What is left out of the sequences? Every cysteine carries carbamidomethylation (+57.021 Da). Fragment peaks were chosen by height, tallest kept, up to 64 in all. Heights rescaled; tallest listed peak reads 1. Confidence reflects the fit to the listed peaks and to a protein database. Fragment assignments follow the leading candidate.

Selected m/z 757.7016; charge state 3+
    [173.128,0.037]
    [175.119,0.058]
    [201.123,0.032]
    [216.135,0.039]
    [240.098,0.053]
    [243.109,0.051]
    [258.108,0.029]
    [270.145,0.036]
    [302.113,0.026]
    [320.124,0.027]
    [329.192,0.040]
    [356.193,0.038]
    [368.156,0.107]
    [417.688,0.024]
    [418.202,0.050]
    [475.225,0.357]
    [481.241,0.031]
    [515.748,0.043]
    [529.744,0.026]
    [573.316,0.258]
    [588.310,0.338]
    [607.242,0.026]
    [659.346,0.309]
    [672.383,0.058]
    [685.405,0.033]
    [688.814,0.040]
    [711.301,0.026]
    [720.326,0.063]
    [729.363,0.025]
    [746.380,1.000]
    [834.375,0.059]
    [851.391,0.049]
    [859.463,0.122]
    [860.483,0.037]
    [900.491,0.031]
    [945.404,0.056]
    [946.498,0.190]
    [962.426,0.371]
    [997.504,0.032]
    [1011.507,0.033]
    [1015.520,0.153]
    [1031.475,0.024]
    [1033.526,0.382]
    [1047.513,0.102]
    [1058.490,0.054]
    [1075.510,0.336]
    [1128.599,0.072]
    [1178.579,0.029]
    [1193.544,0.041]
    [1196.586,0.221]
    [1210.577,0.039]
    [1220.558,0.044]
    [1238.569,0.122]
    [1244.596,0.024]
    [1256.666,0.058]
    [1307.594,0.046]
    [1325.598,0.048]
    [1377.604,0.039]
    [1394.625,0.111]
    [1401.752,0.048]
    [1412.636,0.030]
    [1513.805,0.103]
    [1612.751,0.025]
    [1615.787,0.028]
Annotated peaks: y7 = 746.380, y10 = 1033.526, b8 = 962.426, y4 = 475.225, y5 = 588.310, b9 = 1075.510, y6 = 659.346, y11 = 1196.586, y9 = 946.498, y10-H2O = 1015.520, b10 = 1238.569, y8 = 859.463, b12-H2O = 1394.625, a9 = 1047.513, b6 = 720.326, b7 = 834.375, y1 = 175.119, b8-NH3 = 945.404, b9-NH3 = 1058.490, internal NQ = 243.109, y3 = 418.202, b11 = 1325.598, b11-H2O = 1307.594, b10-H2O = 1220.558, a10 = 1210.577, b2 = 216.135, internal LNQ = 356.193, internal SI-CO = 173.128, b9-CH4SO = 1011.507, internal SI = 201.123, b12 = 1412.636, y11-H2O = 1178.579, b5 = 607.242, b9-NH3^2 = 529.744, b14 = 1612.751, b7^2 = 417.688
Interpretation: SKEDM(+15.99)LNQLYSSISAIGNER
Confidence: 99%
Could also be: none
Molecular formula: C94H155N27O36S; Calculated mass: 2270.0849 Da; Mass error: -0.8 ppm; Explained intensity: 78%; Bond coverage: 15 of 19; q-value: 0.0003; Order not shown by the fragments: S1-K2, E3-M5, N18-E19

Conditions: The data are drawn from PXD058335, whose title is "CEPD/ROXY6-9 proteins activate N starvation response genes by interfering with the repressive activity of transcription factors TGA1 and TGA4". The specimen is from Arabidopsis thaliana. Conditions of this sample: strain: Col-0; material: root; treatment: biotin 150 µM, 1 h; extract: streptavidin pull-down of biotinylated proteins. Digestion enzyme: trypsin. Measured on Q Exactive HF. The peak lists were processed by MaxQuant, which moves fragments of known charge to their 1+ m/z.